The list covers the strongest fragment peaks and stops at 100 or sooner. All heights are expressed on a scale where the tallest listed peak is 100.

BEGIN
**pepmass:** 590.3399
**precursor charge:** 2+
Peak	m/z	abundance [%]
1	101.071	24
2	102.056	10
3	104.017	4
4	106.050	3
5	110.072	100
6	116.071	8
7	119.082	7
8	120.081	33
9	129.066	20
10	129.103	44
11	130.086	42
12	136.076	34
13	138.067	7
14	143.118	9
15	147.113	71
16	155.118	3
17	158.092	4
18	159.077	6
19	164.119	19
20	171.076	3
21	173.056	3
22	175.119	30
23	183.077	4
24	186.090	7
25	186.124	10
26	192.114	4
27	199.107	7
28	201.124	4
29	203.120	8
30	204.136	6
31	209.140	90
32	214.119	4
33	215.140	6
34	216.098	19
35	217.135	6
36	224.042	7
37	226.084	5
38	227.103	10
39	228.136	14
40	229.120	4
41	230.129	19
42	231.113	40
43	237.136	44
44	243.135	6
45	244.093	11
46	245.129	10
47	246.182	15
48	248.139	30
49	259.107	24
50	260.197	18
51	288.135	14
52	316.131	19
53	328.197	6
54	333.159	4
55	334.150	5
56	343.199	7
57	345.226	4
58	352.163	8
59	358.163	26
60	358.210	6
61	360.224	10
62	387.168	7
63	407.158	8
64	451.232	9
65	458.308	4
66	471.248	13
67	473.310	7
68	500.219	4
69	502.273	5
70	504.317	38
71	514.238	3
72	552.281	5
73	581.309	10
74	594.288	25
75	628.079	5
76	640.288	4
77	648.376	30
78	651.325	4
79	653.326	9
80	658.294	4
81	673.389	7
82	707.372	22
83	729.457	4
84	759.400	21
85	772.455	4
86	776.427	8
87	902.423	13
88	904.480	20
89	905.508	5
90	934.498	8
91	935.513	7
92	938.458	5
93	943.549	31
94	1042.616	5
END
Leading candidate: HVDVE[Methyl]IINVK, 45%; HVDVE[Methyl]ILNVK, 45%
Mass alone cannot separate the I and L versions.
Peaks accounted for (best match): 147.113 [y_1], 246.182 [y_2], 360.224 [y_3], 473.310 [y_4], 729.457 [y_6], 943.549 [y_8], 1042.616 [y_9], 237.136 [b_2], 352.163 [b_3], 451.232 [b_4], 594.288 [b_5], 707.372 [b_6], 934.498 [b_8], 129.103 [y_1-H2O], 130.086 [y_1-NH3], 343.199 [y_3-NH3], 334.150 [b_3-H2O], 209.140 [a_2], 358.163 [int(DVE[Methyl])], 471.248 [int(DVE[Methyl]I)], 110.072 [immonium H]

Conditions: Taxonomy: Bacillus subtilis subsp. subtilis str. 168. Protein cleavage by trypsin. Instrument = Q Exactive.